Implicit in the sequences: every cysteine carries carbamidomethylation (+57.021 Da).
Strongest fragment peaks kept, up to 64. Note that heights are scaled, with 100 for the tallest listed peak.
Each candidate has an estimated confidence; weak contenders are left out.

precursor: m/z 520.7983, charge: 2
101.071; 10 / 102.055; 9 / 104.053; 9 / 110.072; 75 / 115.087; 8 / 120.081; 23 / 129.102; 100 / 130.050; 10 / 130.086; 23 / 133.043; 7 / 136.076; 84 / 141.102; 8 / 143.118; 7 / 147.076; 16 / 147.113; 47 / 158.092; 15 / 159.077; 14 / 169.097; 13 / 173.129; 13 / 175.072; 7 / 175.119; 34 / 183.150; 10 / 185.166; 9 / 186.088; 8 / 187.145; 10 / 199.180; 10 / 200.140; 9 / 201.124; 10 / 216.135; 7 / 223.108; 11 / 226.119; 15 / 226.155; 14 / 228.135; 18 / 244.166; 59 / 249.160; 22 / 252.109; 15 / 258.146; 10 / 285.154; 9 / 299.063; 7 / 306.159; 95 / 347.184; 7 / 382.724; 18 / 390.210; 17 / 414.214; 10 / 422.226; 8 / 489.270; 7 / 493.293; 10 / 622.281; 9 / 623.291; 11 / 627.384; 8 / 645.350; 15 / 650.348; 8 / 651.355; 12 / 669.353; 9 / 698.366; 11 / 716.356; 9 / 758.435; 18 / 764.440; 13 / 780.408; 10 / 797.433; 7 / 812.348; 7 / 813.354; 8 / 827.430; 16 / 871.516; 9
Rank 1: YIHNLGVPK
Assignment confidence: very strong, 99%
Close rivals: nothing close
Mods: none
Monoisotopic mass: 1039.5815 Da
Mass error: +0.6 ppm
Backbone bonds with an ion: 5 of 8
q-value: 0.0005
Protein match: Ubiquitin carboxyl-terminal hydrolase (DPMN_104498, A0A9D4HD88)
Observed mass: 1039.582 Da
Order not shown by the fragments: Y1-I2, N4-G6
Marked peaks: 110.072 H immonium; 129.102 y1-H2O; 130.086 y1-NH3; 136.076 Y immonium; 147.113 y1; 226.155 y2-H2O; 244.166 y2; 249.160 a2; 285.154 int(NLG); 382.724 y7++; 390.210 b7-H2O++; 414.214 b3; 627.384 y6; 698.366 b6; 764.440 y7; 780.408 b7-NH3; 797.433 b7

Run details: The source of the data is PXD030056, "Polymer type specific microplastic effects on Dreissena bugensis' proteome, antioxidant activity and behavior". Organism of origin: Dreissena rostriformis bugensis. Experimental condition: material: digestive gland. Digestion protease: trypsin. The data come from Q Exactive HF-X.